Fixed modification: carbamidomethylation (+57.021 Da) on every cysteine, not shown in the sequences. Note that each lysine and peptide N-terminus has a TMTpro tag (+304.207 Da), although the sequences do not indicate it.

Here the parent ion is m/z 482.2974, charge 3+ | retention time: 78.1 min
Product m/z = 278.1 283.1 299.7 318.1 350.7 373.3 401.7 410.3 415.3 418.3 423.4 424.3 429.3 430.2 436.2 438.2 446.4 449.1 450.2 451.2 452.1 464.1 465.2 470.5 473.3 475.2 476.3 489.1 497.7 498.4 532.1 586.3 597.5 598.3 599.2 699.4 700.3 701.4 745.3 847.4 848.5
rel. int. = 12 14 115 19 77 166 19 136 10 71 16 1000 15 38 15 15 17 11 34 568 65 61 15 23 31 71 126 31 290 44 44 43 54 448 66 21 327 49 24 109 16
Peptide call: LPANFFK
Confidence in the match: 98%
Mods: only the fixed ones; Elemental formula: C58[13C]14H111N11[15N]4O15; Calculated monoisotopic mass: 1443.8735 Da; Backbone bonds with an ion: 5 of 6; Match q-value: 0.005; From protein: C->U-editing enzyme APOBEC-2 (APOBEC2, Q9Y235); Protein positions: 47-53; Organism: Homo sapiens; Observed mass: 1443.870 Da
Peak labels: 299.7 [y2^2+]; 350.7 [b4^2+]; 373.3 [y3^2+]; 418.3 [b1]; 424.3 [b5^2+]; 430.2 [y4^2+]; 451.2 [y1]; 452.1 [y1 13C]; 476.3 [prec-18^3+]; 497.7 [b6^2+]; 586.3 [b3]; 598.3 [y2]; 599.2 [y2 13C]; 700.3 [b4]; 701.4 [b4 13C]; 745.3 [y3]; 847.4 [b5]; 848.5 [b5 13C]

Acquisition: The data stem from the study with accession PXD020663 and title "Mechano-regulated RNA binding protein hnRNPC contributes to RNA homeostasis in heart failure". The origin of the sample is Homo sapiens. Protein cleavage by trypsin. Instrument: Orbitrap Fusion Lumos, CID. Fragments were measured at unit resolution, so match them within 0.5 m/z.